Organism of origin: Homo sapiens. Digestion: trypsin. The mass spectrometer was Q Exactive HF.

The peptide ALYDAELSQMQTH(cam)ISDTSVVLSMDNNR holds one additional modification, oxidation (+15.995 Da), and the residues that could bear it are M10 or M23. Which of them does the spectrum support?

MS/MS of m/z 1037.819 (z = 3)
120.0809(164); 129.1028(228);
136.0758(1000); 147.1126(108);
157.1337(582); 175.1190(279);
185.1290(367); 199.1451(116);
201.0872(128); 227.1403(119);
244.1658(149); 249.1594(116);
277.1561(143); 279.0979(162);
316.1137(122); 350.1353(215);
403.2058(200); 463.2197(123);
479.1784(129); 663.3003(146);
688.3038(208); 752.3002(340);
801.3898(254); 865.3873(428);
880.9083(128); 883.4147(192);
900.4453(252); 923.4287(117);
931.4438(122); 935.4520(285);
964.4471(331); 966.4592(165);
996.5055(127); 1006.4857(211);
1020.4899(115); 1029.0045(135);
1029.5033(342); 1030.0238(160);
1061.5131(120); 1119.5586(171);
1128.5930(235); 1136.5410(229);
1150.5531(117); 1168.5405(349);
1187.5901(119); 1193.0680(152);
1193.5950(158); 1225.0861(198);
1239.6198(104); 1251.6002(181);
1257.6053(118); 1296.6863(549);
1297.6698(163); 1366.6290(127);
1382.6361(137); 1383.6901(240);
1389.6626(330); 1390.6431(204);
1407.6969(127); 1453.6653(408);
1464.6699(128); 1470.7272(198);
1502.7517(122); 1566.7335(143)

The fragment evidence, y(6) at 752.3002, y(7) at 865.3873 and y(13) at 1453.6653, agrees with M23 but not with M10. The modified residue is M23: ALYDAELSQMQTH(cam)ISDTSVVLSM(ox)DNNR.

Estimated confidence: good
Peak identities: 136.0758: Y immonium, 157.1337: a(2), 175.1190: y(1), 185.1290: b(2), 199.1451: int(VV), 201.0872: int(AE), 249.1594: int(LY-CO), 277.1561: int(LY), 279.0979: int(YD), 316.1137: int(DAE), 350.1353: int(YDA), 403.2058: y(3), 463.2197: b(4), 479.1784: int(YDAE), 663.3003: b(6), 688.3038: y(6)-CH4SO, 752.3002: y(6), 801.3898: y(7)-CH4SO, 865.3873: y(7), 880.9083: y(15)++, 931.4438: y(16)++, 964.4471: y(8), 1136.5410: y(20)-CH4SO++, 1150.5531: y(10), 1168.5405: y(20)++, 1225.0861: y(21)++, 1251.6002: y(11), 1366.6290: y(12), 1382.6361: y(24)++, 1389.6626: y(13)-CH4SO, 1453.6653: y(13), 1502.7517: y(14)-CH4SO, 1566.7335: y(14)